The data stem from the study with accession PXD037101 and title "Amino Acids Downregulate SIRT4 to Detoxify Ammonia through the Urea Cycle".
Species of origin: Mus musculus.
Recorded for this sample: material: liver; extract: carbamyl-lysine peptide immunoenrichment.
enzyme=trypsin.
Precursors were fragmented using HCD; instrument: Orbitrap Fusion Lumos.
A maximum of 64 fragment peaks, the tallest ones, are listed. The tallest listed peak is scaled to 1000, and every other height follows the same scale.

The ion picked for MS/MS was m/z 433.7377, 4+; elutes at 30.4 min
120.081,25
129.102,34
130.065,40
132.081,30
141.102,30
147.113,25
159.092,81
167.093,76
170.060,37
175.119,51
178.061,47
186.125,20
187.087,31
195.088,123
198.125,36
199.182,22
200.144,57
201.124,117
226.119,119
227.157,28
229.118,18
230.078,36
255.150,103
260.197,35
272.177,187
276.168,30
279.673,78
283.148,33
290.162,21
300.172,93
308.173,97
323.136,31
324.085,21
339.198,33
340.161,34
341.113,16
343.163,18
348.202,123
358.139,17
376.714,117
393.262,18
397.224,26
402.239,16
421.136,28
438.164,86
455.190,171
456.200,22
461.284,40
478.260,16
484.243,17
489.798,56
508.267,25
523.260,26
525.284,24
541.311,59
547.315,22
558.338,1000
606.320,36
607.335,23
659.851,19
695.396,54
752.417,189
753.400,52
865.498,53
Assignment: WLPQNDLLGHPK[+57.0215]TR [65%]; else WIPQNDLLGHPK[+57.0215]TR [20%]
The sequence fits with Ile and with Leu.
Interpreted peaks for the leading candidate:
- 175.119: y1+
- 276.168: y2+
- 461.284: y3+
- 558.338: y4+
- 279.673: y4++
- 695.396: y5+
- 348.202: y5++
- 752.417: y6+
- 376.714: y6++
- 865.498: y7+
- 489.798: y8++
- 547.315: y9++
- 478.260: y12+++
- 300.172: b2+
- 397.224: b3+
- 525.284: b4+
- 541.311: y4-NH3+
- 339.198: y5-H2O++
- 659.851: y11-NH3++
- 272.177: a2+
- 167.093: GH-CO internal
- 195.088: GH internal
- 198.125: PQ-CO internal
- 201.124: DL-CO internal
- 226.119: PQ internal
- 229.118: DL internal
- 230.078: ND internal
- 308.173: LGH internal
- 340.161: PQN internal
- 343.163: NDL internal
- 358.139: QND internal
- 455.190: PQND internal
- 159.092: W immonium